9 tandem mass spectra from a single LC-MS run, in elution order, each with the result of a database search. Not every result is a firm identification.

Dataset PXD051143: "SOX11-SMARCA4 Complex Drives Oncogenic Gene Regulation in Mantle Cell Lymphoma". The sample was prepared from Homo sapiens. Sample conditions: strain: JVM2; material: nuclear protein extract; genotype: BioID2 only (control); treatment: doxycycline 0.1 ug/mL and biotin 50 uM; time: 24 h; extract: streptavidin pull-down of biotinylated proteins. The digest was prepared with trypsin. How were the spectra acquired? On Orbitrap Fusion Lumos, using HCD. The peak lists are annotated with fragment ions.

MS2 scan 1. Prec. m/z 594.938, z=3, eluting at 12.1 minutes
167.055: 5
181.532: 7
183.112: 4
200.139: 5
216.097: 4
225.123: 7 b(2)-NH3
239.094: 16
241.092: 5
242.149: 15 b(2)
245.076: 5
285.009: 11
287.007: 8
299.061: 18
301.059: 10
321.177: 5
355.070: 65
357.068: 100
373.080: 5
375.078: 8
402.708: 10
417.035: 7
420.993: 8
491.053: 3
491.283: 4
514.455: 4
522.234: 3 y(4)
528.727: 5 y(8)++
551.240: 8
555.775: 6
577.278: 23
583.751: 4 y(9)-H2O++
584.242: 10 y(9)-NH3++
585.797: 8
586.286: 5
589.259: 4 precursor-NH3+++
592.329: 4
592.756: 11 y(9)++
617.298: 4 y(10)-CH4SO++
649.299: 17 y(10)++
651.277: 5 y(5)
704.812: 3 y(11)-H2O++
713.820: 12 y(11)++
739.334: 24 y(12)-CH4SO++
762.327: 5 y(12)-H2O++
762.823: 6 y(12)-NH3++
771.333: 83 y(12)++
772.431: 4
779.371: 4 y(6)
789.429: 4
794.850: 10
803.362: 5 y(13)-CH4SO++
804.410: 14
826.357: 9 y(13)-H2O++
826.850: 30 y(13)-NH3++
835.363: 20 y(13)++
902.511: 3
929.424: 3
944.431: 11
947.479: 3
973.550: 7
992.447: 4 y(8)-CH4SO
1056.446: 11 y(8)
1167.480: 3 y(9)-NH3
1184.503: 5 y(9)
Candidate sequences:
* LQDEIQNM[Dioxidation]KEEM[Oxidation]AR | good

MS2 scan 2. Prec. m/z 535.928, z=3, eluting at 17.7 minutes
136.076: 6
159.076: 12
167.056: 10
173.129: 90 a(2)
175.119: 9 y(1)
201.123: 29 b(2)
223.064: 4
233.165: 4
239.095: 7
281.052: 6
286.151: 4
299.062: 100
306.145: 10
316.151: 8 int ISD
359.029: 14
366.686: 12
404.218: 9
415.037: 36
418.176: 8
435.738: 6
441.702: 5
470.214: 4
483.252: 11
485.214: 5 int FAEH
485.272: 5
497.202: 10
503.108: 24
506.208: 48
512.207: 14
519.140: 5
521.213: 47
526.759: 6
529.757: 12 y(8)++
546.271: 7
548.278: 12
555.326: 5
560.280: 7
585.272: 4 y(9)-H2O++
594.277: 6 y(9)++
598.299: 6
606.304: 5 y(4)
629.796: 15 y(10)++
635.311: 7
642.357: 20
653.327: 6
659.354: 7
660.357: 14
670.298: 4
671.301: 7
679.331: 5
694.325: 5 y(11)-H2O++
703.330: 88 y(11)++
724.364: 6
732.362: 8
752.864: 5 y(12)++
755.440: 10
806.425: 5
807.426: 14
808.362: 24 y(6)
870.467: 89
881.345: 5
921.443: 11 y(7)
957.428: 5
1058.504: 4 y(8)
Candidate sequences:
* TVFAEHISDEC[Carbamidomethyl]K[Methyl]R | tentative
* TVFAEHISDE[Methyl]C[Carbamidomethyl]KR | speculative

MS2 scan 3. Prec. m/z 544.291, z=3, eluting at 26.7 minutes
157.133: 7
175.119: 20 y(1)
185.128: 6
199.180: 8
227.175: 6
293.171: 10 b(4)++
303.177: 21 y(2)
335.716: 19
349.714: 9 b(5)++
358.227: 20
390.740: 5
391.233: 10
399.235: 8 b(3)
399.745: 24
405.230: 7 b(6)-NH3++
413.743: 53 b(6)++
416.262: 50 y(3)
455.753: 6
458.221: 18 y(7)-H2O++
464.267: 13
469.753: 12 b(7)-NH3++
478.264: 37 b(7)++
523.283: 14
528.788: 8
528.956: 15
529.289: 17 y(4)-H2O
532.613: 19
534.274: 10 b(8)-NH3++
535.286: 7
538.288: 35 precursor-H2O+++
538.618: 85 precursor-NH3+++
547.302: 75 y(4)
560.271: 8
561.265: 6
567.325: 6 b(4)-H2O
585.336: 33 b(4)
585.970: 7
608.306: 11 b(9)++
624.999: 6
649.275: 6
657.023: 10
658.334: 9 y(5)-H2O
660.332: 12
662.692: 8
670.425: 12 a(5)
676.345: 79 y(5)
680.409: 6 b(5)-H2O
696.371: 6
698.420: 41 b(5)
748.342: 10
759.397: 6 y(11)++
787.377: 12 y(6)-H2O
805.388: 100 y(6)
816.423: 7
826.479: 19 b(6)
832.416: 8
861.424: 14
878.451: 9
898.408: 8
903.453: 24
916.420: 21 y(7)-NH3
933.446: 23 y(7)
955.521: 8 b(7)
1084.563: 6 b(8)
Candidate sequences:
* LREK[Carboxymethyl]LQEEMLQR | fair

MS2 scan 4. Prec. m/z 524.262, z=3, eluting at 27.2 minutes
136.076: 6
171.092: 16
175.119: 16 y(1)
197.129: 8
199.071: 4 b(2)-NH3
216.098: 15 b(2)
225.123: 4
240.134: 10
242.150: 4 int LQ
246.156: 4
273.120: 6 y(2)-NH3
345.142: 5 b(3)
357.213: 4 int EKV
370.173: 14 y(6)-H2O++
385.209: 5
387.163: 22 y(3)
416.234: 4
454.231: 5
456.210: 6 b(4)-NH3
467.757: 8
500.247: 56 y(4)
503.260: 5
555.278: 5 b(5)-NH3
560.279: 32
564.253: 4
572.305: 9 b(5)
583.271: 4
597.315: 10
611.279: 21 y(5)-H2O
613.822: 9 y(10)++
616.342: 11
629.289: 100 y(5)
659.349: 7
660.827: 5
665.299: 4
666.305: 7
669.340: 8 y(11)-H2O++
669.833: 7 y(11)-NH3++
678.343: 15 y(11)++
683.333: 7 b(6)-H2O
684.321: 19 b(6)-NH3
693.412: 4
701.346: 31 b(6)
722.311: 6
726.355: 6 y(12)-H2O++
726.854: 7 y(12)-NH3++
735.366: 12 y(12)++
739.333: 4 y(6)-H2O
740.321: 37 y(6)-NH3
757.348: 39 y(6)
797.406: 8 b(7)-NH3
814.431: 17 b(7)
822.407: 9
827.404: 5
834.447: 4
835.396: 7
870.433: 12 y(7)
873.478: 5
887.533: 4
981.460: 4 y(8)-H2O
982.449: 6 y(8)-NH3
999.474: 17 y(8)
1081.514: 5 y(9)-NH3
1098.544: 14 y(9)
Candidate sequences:
* TNEKVELQELN[Ammonia-loss]DR | fair

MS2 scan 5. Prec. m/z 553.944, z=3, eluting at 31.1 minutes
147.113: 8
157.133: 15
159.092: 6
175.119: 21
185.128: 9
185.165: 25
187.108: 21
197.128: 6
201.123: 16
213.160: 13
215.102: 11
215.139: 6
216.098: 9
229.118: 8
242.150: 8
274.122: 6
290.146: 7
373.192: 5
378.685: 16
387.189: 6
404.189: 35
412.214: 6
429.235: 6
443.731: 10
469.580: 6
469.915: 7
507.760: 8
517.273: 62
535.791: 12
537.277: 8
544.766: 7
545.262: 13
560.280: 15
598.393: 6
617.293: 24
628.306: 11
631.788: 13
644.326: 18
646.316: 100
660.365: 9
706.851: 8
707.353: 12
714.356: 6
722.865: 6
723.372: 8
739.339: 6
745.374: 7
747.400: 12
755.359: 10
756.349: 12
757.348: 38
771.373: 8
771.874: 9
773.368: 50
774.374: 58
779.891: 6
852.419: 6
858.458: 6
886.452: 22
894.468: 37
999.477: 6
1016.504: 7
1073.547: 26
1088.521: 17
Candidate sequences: no confident match

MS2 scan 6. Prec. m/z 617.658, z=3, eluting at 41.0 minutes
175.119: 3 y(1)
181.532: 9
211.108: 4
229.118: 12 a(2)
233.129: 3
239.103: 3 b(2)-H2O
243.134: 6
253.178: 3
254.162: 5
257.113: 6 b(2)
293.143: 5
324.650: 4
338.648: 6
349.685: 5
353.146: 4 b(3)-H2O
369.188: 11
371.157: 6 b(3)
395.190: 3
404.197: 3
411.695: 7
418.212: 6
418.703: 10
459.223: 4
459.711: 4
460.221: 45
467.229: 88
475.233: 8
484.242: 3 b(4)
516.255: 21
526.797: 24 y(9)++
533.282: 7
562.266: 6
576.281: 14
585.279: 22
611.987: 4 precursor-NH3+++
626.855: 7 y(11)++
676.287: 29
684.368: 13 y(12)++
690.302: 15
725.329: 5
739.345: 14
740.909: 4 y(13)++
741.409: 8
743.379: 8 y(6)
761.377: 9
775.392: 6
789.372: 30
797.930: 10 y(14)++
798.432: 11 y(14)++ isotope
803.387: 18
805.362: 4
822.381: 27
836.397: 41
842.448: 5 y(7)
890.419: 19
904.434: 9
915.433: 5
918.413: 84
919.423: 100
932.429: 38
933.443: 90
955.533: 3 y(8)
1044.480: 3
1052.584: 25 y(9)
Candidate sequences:
* [Delta:H(2)C(2)]-ETNLDSLPLVDTHSKR | speculative

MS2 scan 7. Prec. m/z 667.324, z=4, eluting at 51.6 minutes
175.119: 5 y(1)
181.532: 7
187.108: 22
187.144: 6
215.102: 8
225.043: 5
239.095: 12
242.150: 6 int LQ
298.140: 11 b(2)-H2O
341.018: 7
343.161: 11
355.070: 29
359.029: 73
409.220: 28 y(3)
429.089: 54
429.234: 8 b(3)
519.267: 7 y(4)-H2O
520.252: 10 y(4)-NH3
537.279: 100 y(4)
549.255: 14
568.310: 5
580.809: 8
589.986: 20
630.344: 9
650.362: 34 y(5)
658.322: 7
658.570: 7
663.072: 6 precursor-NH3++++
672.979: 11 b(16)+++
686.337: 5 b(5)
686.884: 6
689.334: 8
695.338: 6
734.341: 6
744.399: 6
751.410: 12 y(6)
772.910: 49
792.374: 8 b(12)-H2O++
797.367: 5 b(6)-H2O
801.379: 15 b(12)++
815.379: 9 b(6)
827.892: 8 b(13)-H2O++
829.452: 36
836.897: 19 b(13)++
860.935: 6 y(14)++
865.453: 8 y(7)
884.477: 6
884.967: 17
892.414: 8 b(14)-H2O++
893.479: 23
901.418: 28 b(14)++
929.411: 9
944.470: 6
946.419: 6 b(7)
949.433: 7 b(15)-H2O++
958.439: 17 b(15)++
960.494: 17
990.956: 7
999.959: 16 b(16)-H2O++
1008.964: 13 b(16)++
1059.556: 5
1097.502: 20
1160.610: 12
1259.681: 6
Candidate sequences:
* EK[Carboxymethyl]LQEEMLQREEAENTLQSFR | fair

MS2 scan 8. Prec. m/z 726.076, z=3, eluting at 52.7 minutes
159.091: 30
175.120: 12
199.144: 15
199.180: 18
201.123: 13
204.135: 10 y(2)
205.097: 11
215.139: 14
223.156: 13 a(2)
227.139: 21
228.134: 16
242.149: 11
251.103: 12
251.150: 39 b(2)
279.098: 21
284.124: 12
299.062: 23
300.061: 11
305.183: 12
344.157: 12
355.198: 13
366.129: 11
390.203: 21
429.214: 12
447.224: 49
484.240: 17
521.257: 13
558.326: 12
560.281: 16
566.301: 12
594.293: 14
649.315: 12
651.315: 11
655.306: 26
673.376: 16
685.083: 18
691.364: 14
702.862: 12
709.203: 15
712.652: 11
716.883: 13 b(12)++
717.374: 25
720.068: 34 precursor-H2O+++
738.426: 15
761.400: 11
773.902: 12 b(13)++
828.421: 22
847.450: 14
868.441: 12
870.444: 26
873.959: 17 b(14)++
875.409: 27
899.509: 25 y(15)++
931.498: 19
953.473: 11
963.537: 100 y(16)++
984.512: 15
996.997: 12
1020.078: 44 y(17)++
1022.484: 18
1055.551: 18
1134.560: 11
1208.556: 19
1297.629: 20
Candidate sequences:
* HLQLAIRNDEELNK[Lactyl]LLGK | speculative

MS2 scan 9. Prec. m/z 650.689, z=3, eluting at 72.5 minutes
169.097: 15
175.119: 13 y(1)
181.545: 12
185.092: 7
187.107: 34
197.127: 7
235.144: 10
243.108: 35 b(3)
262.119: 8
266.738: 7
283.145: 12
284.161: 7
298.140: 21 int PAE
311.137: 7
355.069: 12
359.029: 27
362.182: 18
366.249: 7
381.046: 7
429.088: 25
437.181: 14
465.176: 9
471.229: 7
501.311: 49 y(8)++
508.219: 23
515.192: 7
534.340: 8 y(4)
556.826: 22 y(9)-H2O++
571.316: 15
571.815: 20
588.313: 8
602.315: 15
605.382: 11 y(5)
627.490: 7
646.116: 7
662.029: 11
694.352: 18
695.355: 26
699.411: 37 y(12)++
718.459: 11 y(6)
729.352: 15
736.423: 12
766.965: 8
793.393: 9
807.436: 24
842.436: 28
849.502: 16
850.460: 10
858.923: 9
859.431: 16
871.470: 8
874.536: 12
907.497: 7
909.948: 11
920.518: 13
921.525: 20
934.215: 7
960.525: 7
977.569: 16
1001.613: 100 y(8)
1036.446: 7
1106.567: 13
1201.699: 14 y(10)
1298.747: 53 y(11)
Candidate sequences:
* AGNFYVPAEPK[Carboxymethyl]LAFVIR | fair